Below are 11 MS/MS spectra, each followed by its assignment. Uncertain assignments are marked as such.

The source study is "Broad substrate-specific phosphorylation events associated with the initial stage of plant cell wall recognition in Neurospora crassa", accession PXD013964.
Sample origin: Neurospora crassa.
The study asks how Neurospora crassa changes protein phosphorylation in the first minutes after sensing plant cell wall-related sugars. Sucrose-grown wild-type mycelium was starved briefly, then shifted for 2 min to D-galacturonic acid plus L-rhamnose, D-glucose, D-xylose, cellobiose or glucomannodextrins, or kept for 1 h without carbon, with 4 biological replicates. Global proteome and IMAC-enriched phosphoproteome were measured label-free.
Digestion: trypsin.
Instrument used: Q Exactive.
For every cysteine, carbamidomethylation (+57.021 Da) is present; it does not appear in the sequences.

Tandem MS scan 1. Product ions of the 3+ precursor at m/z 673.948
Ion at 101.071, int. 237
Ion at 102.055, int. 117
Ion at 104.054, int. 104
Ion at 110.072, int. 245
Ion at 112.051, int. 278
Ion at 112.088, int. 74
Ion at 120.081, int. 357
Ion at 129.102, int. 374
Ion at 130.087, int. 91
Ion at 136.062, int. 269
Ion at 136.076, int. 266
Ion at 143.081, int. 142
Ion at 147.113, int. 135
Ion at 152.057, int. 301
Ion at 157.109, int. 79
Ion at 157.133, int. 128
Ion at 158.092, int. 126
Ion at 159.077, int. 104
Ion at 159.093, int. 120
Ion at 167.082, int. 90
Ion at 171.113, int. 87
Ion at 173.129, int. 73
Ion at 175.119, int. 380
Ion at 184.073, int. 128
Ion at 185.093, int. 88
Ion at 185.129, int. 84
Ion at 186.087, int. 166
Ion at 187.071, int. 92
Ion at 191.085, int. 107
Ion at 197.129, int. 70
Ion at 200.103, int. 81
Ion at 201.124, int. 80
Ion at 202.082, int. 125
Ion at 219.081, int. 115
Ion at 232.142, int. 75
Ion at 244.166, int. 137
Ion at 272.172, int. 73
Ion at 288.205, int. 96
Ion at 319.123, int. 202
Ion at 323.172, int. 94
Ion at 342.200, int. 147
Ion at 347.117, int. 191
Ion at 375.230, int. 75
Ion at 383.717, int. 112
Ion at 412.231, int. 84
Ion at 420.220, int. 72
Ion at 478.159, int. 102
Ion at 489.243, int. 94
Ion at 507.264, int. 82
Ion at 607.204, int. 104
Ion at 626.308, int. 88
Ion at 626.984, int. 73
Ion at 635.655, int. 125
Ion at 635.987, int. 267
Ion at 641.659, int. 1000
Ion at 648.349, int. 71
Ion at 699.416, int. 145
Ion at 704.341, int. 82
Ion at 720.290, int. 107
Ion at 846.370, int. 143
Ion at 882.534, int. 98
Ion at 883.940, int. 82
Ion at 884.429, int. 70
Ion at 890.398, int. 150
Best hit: CWMELAQLGENTS[+79.9663]TSGR (highly likely); alternatively CWMELAQLGENT[+79.9663]STSGR (less likely)
Molecular formula: C79H127N24O32PS2; Intensity explained: 25%; Protein's organism: Neurospora crassa; Residues whose order the peaks leave open: C1-W2, A6-S13, T14-S15
What each peak is (top candidate): 175.119 [y1]; 232.142 [y2]; 420.220 [y4]; 347.117 [b2]; 478.159 [b3]; 607.204 [b4]; 720.290 [b5]; 157.109 [y1-H2O]; 158.092 [y1-NH3]; 489.243 [y5-H3PO4]; 704.341 [y7-H3PO4]; 890.398 [y9-H3PO4]; 319.123 [a2]; 101.071 [immonium Q]; 102.055 [immonium E]; 104.054 [immonium M]; 112.088 [immonium R-NH3]; 159.093 [immonium W]

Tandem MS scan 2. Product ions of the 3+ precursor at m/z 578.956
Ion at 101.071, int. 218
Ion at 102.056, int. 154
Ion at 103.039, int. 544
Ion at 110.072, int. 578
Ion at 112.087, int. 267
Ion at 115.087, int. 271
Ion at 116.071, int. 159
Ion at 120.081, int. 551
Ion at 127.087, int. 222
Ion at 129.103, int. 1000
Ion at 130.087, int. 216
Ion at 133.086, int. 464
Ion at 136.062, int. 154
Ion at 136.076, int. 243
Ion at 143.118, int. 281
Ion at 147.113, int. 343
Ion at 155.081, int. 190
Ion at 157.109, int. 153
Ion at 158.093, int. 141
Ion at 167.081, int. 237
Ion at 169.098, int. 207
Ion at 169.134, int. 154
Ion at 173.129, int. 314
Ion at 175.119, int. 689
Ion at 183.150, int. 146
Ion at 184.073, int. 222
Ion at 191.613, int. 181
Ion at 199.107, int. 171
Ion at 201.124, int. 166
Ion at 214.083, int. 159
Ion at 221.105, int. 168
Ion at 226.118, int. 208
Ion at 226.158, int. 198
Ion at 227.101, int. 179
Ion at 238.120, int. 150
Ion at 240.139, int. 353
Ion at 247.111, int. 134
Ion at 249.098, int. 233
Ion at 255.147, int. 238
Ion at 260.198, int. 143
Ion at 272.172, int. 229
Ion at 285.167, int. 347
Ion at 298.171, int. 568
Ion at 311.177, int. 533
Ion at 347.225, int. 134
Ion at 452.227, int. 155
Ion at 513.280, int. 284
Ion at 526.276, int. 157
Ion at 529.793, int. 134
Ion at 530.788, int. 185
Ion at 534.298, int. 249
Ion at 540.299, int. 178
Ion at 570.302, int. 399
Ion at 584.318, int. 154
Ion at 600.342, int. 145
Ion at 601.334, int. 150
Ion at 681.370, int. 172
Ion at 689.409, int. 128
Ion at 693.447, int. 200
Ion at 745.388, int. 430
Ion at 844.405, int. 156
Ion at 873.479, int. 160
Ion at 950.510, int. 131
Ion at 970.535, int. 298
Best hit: RATGTT[+79.9663]PPKGSESIPR (about even); alternatively RATGT[+79.9663]TPPKGSESIPR (less likely); alternatively RAT[+79.9663]GTTPPKGSESIPR (less likely)
Protein's organism: Neurospora crassa
What each peak is (top candidate): 175.119 [y1]; 272.172 [y2]; 601.334 [y5]; 745.388 [y7]; 873.479 [y8]; 970.535 [y9]; 534.298 [y10^2]; 157.109 [y1-H2O]; 158.093 [y1-NH3]; 255.147 [y2-NH3]; 570.302 [b6-H3PO4]; 102.056 [immonium E]; 112.087 [immonium R-NH3]

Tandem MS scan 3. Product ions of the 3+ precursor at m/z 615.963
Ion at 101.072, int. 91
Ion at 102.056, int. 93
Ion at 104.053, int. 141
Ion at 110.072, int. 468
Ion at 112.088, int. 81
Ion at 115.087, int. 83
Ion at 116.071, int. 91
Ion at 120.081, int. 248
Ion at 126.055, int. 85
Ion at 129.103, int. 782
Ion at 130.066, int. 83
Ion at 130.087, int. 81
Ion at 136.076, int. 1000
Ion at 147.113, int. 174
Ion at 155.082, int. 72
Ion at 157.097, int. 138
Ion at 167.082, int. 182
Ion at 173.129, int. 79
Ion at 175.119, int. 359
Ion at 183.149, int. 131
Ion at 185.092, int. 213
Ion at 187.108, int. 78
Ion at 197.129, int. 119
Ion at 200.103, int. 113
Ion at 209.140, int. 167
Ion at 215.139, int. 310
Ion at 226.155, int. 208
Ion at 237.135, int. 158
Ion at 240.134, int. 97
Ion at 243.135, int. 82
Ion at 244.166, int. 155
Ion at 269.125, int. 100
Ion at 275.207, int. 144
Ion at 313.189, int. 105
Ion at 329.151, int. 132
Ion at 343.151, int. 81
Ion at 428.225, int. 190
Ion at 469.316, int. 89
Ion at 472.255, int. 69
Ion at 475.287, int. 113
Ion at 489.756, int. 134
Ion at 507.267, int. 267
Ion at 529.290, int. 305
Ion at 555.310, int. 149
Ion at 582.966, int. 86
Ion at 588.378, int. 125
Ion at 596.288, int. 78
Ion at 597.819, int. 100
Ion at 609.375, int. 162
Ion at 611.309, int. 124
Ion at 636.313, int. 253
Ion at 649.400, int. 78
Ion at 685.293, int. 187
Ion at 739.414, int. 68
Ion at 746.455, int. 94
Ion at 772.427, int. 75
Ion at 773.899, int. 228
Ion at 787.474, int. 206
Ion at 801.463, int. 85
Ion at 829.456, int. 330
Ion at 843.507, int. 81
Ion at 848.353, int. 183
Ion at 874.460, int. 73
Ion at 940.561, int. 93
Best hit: HVSYS[+79.9663]EYLAQLAEKK (about even); alternatively HVS[+79.9663]YSEYLAQLAEKK (about even)
Protein's organism: Neurospora crassa
What each peak is (top candidate): 147.113 [y1]; 275.207 [y2]; 475.287 [y4]; 588.378 [y5]; 787.474 [y7]; 237.135 [b2]; 129.103 [y1-H2O]; 130.087 [y1-NH3]; 685.293 [b6-H3PO4]; 343.151 [b6-H3PO4^2]; 848.353 [b7-H3PO4]; 209.140 [a2]; 313.189 [int LAQ]; 101.072 [immonium Q]; 102.056 [immonium E]; 110.072 [immonium H]; 136.076 [immonium Y]

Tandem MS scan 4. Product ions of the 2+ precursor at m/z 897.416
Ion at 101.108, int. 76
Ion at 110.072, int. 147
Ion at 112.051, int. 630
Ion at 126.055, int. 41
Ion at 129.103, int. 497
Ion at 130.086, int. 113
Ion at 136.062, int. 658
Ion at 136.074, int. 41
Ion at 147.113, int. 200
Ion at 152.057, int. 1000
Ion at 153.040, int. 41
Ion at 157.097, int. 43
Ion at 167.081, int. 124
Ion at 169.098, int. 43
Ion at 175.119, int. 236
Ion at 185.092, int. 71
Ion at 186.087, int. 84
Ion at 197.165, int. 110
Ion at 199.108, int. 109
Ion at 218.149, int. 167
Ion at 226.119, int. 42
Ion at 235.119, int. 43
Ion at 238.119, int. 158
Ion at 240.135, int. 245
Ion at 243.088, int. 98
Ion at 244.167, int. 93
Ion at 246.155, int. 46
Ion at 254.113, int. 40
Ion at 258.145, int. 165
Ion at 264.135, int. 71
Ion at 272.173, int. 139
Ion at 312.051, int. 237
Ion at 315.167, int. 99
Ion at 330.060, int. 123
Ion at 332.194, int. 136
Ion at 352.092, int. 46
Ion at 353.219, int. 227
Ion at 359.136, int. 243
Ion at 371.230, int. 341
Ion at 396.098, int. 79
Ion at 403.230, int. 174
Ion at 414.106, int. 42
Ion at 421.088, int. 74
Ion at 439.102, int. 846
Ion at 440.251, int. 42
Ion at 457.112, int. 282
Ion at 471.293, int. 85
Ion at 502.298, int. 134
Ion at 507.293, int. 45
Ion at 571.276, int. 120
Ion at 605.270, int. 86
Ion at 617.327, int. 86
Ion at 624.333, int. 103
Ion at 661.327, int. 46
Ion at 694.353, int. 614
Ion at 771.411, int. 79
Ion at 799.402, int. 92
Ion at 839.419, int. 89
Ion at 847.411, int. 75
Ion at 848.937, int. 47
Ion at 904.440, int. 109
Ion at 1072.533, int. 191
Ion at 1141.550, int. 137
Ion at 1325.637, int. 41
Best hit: KELPSS[+79.9663]PAATDDVANAK (highly likely); alternatively KELPS[+79.9663]SPAATDDVANAK (less likely)
Molecular formula: C72H121N20O31P; Intensity explained: 32%; Protein's organism: Neurospora crassa; Residues whose order the peaks leave open: K1-E2, P4-S6, P7-A8, A9-D11
What each peak is (top candidate): 147.113 [y1]; 218.149 [y2]; 332.194 [y3]; 403.230 [y4]; 502.298 [y5]; 617.327 [y6]; 904.440 [y9]; 1072.533 [y11]; 258.145 [b2]; 371.230 [b3]; 129.103 [y1-H2O]; 130.086 [y1-NH3]; 315.167 [y3-NH3]; 1141.550 [y12-H3PO4]; 571.276 [y12-H3PO4^2]; 1325.637 [y14-H3PO4]; 240.135 [b2-H2O]; 353.219 [b3-H2O]; 624.333 [b6-H3PO4]; 101.108 [a1]; 352.092 [int PSS[+79.9663]]

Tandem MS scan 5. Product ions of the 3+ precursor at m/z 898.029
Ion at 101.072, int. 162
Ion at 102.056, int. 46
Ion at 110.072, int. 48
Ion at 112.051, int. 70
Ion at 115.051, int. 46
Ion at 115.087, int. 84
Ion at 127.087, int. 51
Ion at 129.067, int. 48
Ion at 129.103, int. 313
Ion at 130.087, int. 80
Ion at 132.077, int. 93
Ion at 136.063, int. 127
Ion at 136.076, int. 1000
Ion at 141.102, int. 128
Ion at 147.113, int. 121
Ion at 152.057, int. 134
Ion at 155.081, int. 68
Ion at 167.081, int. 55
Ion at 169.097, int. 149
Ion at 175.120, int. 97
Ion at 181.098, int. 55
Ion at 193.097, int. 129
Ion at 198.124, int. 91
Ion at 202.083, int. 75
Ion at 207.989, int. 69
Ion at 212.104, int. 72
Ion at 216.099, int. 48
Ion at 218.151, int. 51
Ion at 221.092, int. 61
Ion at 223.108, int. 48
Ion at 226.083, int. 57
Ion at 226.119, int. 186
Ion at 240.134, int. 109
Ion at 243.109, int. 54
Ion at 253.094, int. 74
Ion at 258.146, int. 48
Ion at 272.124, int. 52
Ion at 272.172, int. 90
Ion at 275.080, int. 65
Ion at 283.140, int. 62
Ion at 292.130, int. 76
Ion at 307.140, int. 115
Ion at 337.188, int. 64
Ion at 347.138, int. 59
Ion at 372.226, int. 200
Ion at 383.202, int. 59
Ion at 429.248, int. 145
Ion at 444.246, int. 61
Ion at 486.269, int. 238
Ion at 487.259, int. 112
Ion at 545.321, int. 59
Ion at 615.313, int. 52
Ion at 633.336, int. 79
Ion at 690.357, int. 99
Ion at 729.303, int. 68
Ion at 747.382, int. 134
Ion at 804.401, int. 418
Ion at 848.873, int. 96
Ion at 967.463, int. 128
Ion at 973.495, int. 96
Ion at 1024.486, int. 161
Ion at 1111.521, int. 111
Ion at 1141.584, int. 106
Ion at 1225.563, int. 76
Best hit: NCSKGGAS[+79.9663]YGGGYQNSGYGGGFGGPQK (about even); alternatively NCS[+79.9663]KGGASYGGGYQNSGYGGGFGGPQK (less likely); alternatively NCSKGGASY[+79.9663]GGGYQNSGYGGGFGGPQK (less likely)
Protein's organism: Neurospora crassa
What each peak is (top candidate): 147.113 [y1]; 372.226 [y3]; 429.248 [y4]; 486.269 [y5]; 633.336 [y6]; 690.357 [y7]; 747.382 [y8]; 804.401 [y9]; 967.463 [y10]; 1024.486 [y11]; 1111.521 [y12]; 1225.563 [y13]; 275.080 [b2]; 129.103 [y1-H2O]; 130.087 [y1-NH3]; 258.146 [y2-NH3]; 115.051 [int GG]; 127.087 [int GP-CO]; 129.067 [int GA]; 155.081 [int GP]; 193.097 [int YG-CO]; 198.124 [int PQ-CO]; 202.083 [int NS]; 212.104 [int GGP]; 221.092 [int YG]; 226.119 [int PQ]; 243.109 [int QN]; 283.140 [int GPQ]; 292.130 [int YQ]; 101.072 [immonium Q]; 136.076 [immonium Y]

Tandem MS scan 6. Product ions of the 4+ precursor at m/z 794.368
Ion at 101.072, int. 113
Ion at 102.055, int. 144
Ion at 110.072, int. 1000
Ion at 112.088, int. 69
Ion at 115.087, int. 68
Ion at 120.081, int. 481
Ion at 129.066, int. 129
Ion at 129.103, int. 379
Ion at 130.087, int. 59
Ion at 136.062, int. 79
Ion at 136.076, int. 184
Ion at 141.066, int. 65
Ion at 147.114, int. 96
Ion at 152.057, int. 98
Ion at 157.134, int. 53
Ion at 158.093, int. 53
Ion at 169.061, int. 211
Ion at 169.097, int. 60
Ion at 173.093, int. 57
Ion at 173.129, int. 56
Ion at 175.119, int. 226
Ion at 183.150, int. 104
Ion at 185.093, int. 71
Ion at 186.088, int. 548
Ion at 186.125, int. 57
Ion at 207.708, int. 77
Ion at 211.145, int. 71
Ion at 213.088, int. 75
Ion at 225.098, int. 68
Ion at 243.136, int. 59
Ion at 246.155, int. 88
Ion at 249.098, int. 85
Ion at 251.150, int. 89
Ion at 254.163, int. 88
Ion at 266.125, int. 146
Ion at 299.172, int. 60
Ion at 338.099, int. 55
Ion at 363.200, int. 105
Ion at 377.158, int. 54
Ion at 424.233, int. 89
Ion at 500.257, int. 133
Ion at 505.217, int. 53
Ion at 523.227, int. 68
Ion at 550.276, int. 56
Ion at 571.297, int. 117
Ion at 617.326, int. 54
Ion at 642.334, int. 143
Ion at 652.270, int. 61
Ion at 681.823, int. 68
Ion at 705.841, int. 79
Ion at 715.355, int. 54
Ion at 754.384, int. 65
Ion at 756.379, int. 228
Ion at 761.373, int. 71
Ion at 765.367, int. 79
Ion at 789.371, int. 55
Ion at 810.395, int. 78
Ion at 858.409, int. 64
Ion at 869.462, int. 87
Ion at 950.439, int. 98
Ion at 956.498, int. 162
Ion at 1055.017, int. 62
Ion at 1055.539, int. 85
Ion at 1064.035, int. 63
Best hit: GQLEEQHQPIALHS[+79.9663]QSSMHSLNAAHTSR (less likely); alternatively GQLEEQHQPIALHSQSS[+79.9663]MHSLNAAHTSR (less likely); alternatively GQLEEQHQPIALHSQS[+79.9663]SMHSLNAAHTSR (less likely)
Protein's organism: Neurospora crassa
What each peak is (top candidate): 175.119 [y1]; 363.200 [y3]; 500.257 [y4]; 571.297 [y5]; 642.334 [y6]; 756.379 [y7]; 869.462 [y8]; 956.498 [y9]; 186.088 [b2]; 299.172 [b3]; 950.439 [b8]; 1064.035 [y20-H3PO4^2]; 169.061 [b2-NH3]; 158.093 [a2]; 183.150 [int PI-CO]; 211.145 [int PI]; 225.098 [int HS]; 243.136 [int LE]; 251.150 [int LH]; 266.125 [int QH]; 523.227 [int EQHQ]; 101.072 [immonium Q]; 102.055 [immonium E]; 110.072 [immonium H]; 112.088 [immonium R-NH3]

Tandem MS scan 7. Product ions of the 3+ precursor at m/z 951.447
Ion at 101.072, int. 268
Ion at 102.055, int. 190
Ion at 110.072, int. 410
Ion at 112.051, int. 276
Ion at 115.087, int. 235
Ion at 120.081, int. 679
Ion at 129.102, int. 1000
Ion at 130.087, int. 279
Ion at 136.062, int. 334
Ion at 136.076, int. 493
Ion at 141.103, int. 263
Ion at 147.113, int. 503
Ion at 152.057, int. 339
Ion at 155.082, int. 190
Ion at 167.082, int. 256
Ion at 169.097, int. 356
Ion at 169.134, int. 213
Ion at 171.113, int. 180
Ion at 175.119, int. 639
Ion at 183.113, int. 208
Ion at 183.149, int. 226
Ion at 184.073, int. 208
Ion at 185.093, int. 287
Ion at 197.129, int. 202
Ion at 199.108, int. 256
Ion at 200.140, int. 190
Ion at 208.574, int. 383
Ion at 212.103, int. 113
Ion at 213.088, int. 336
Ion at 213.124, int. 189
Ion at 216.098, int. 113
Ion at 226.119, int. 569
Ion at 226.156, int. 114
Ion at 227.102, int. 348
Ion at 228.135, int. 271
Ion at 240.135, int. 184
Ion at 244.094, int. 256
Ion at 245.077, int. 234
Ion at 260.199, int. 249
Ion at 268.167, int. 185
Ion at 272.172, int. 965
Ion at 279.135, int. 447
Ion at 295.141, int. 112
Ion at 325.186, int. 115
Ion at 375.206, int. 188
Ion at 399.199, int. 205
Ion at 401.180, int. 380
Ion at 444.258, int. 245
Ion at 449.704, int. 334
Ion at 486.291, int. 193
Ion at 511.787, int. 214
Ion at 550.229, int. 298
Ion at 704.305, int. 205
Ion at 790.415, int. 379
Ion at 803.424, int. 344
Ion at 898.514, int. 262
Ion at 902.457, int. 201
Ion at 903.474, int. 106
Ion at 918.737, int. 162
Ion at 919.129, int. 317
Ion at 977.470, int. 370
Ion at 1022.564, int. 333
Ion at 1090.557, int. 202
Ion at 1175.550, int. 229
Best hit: DYRDPGPPPPT[+79.9663]PPKTGYGYGSPQSLK (more likely than not)
What each peak is: 147.113 [y1]; 260.199 [y2]; 790.415 [y15^2]; 550.229 [b4]; 704.305 [b6]; 401.180 [b7^2]; 449.704 [b8^2]; 129.102 [y1-H2O]; 130.087 [y1-NH3]; 1175.550 [b11-H3PO4]; 101.072 [immonium Q]; 136.076 [immonium Y]

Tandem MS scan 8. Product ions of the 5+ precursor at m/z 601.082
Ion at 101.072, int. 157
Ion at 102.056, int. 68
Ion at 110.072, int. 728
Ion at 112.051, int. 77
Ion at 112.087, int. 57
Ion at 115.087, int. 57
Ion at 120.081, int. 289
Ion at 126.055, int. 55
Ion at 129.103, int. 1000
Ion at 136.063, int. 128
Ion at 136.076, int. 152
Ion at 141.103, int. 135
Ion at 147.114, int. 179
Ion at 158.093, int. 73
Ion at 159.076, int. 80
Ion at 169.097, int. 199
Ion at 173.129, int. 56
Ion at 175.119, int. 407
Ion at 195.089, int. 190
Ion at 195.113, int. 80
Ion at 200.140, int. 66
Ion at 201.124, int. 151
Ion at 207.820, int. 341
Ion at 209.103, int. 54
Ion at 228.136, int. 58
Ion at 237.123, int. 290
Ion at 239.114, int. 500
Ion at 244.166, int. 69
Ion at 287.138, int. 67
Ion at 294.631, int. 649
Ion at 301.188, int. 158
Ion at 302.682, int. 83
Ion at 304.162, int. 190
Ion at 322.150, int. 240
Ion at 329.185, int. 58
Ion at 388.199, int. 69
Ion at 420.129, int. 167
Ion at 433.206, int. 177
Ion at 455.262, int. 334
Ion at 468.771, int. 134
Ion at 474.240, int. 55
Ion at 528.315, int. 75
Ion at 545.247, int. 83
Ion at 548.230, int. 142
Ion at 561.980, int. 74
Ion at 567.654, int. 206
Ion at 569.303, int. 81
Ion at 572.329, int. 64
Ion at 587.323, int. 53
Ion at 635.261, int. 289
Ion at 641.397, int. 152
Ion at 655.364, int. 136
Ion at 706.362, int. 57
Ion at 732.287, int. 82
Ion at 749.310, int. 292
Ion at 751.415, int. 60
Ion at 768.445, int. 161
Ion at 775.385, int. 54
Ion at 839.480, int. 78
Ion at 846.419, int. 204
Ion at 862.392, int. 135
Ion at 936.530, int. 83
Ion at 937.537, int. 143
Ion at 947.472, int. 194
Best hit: THT[+79.9663]PVDATQAHAGQKPPPPQINSDEER (highly likely)
Molecular formula: C123H194N39O47P; Intensity explained: 36%; Protein's organism: Neurospora crassa; Residues whose order the peaks leave open: T1-H2, P4-A12, G13-Q20
What each peak is: 175.119 [y1]; 304.162 [y2]; 433.206 [y3]; 548.230 [y4]; 635.261 [y5]; 749.310 [y6]; 862.392 [y7]; 846.419 [y15^2]; 239.114 [b2]; 420.129 [b3]; 158.093 [y1-NH3]; 287.138 [y2-NH3]; 732.287 [y6-NH3]; 322.150 [b3-H3PO4]; 101.072 [immonium Q]; 102.056 [immonium E]; 110.072 [immonium H]; 112.087 [immonium R-NH3]

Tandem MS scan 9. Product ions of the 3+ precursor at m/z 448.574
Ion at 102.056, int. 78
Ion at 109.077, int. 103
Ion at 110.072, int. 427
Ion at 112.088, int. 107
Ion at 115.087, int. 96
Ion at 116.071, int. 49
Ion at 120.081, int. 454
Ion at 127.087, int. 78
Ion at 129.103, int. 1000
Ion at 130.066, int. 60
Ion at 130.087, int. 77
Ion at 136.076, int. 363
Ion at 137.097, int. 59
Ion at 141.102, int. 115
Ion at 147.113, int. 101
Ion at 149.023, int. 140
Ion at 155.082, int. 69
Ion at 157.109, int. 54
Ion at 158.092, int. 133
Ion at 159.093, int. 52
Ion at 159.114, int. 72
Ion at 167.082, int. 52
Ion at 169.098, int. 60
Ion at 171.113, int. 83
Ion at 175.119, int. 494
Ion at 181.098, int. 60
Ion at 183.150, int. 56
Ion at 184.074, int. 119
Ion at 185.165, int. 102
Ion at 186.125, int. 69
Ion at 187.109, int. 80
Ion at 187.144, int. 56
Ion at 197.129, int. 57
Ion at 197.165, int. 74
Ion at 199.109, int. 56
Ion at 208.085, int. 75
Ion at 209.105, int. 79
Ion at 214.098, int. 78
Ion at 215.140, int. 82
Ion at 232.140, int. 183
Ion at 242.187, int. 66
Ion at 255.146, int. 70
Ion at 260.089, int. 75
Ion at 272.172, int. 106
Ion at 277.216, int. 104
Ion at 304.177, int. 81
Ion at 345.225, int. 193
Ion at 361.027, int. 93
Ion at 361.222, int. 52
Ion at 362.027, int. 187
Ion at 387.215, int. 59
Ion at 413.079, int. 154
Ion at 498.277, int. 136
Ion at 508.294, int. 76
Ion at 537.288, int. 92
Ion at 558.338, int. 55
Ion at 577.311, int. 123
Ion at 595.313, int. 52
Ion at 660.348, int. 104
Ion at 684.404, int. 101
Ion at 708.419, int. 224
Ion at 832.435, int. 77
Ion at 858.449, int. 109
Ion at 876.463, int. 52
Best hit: KLKPTTS[+79.9663]YIGR (more likely than not); alternatively KLKPT[+79.9663]TSYIGR (less likely); alternatively KLKPTT[+79.9663]SYIGR (less likely)
Protein's organism: Neurospora crassa
What each peak is (top candidate): 175.119 [y1]; 232.140 [y2]; 345.225 [y3]; 508.294 [y4]; 242.187 [b2]; 157.109 [y1-H2O]; 158.092 [y1-NH3]; 577.311 [y5-H3PO4]; 876.463 [y8-H3PO4]; 112.088 [immonium R-NH3]; 136.076 [immonium Y]

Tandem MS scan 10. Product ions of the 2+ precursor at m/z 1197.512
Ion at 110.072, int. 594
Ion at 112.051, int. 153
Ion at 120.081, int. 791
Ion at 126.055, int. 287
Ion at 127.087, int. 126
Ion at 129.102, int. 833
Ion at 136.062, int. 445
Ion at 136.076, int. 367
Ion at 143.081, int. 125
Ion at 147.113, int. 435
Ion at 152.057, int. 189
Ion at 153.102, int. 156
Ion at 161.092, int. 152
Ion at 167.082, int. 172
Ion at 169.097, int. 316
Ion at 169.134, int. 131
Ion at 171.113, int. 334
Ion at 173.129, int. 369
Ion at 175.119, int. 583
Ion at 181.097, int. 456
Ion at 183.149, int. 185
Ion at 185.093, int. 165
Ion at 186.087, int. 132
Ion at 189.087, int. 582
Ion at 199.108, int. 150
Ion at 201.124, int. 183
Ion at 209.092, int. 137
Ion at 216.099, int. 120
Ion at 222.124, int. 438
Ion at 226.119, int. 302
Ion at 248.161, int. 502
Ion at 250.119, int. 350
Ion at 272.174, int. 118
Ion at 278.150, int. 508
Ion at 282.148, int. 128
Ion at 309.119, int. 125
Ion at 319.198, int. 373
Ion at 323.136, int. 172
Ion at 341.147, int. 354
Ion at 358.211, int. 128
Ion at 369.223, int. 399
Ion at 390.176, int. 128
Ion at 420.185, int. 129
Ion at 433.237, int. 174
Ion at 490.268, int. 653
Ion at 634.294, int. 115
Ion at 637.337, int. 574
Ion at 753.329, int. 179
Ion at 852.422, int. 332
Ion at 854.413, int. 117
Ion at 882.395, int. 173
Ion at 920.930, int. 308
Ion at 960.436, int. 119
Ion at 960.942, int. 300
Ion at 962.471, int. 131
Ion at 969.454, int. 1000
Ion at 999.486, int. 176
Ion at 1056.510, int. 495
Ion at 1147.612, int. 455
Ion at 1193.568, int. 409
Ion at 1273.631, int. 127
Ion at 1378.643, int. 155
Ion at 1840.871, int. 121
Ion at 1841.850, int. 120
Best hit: STST[+79.9663]PPSMFGQHGFGSAFGNATK (about even); alternatively STS[+79.9663]TPPSMFGQHGFGSAFGNATK (about even)
Protein's organism: Neurospora crassa
What each peak is (top candidate): 147.113 [y1]; 248.161 [y2]; 319.198 [y3]; 433.237 [y4]; 490.268 [y5]; 637.337 [y6]; 852.422 [y9]; 999.486 [y10]; 1056.510 [y11]; 1193.568 [y12]; 1378.643 [y14]; 1840.871 [y18]; 920.930 [y18^2]; 969.454 [y19^2]; 189.087 [b2]; 129.102 [y1-H2O]; 960.436 [y19-H2O^2]; 960.942 [y19-NH3^2]; 161.092 [a2]; 167.082 [int PS-H2O]; 185.093 [int PS]; 186.087 [int GQ]; 216.099 [int GSA]; 390.176 [int AFGN]; 110.072 [immonium H]; 120.081 [immonium F]

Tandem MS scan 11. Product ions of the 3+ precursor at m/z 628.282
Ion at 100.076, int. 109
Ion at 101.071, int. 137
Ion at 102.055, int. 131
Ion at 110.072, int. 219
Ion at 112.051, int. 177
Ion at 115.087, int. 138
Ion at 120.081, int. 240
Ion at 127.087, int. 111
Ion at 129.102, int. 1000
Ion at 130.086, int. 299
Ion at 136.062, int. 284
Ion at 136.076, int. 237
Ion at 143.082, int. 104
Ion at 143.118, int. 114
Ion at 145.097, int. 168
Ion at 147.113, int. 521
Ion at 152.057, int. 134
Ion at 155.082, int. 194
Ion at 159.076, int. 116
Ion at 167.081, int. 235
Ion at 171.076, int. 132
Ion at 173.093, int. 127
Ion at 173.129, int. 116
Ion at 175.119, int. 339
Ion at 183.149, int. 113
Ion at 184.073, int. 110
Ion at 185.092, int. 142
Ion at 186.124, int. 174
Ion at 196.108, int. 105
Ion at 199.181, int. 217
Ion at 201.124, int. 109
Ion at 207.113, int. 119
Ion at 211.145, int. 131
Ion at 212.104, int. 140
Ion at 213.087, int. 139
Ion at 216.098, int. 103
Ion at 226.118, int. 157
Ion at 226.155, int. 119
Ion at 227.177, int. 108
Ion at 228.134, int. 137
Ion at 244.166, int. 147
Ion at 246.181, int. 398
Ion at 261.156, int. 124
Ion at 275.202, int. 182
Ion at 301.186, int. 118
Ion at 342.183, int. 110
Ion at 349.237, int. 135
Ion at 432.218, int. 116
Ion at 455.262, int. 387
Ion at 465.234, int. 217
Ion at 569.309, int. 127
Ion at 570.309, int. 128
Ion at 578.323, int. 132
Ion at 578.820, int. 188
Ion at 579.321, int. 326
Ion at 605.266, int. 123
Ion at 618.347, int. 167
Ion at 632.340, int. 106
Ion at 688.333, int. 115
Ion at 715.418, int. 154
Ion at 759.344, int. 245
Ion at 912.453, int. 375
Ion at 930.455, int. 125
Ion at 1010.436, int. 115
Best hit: RFDEGPGLDS[+79.9663]PSIDAAR (highly likely)
Molecular formula: C76H120N23O31P; Intensity explained: 11%; Protein's organism: Neurospora crassa; Residues whose order the peaks leave open: R1-G5, P6-G7, L8-P11, S12-I13, D14-A16
What each peak is: 175.119 [y1]; 432.218 [y4]; 632.340 [y6]; 605.266 [b5]; 759.344 [b7]; 102.055 [immonium E]; 120.081 [immonium F]